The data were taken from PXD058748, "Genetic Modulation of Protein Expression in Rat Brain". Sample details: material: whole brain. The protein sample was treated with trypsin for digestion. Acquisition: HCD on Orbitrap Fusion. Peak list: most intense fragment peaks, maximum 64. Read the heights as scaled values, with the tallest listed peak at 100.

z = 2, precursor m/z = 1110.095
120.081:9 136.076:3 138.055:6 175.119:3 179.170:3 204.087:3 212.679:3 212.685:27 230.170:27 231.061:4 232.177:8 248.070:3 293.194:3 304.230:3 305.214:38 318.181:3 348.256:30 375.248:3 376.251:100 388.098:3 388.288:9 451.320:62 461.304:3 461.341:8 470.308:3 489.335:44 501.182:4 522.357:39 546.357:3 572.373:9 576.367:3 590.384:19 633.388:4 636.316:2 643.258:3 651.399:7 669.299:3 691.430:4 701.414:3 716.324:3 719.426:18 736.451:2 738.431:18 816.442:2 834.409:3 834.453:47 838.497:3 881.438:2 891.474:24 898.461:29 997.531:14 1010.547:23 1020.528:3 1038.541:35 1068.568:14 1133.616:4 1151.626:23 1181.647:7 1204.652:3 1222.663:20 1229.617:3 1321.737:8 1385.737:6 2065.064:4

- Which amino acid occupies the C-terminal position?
  K, that is, lysine.

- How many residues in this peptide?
  15 residues in total.

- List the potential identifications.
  {"[+304.2071]-ALTEDGFLAVC[+57.0215]SEAK[+304.2071]": "almost certain"}

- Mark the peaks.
  120.081 -> immonium F; 248.070 -> internal C[+57.0215]S; 305.214 -> tag ion; 318.181 -> internal GFL; 348.256 -> a1; 376.251 -> b1; 451.320 -> y1; 461.341 -> a2; 489.335 -> b2; 522.357 -> y2; 572.373 -> b3-H2O; 590.384 -> b3; 633.388 -> y3-H2O; 651.399 -> y3; 691.430 -> a4; 701.414 -> b4-H2O; 719.426 -> b4; 738.431 -> y4; 816.442 -> b5-H2O; 834.453 -> b5; 881.438 -> y5-NH3; 891.474 -> b6; 898.461 -> y5; 997.531 -> y6; 1010.547 -> a7; 1020.528 -> b7-H2O; 1038.541 -> b7; 1068.568 -> y7; 1133.616 -> b8-H2O; 1151.626 -> b8; 1181.647 -> y8; 1204.652 -> b9-H2O; 1222.663 -> b9; 1321.737 -> b10; 1385.737 -> y10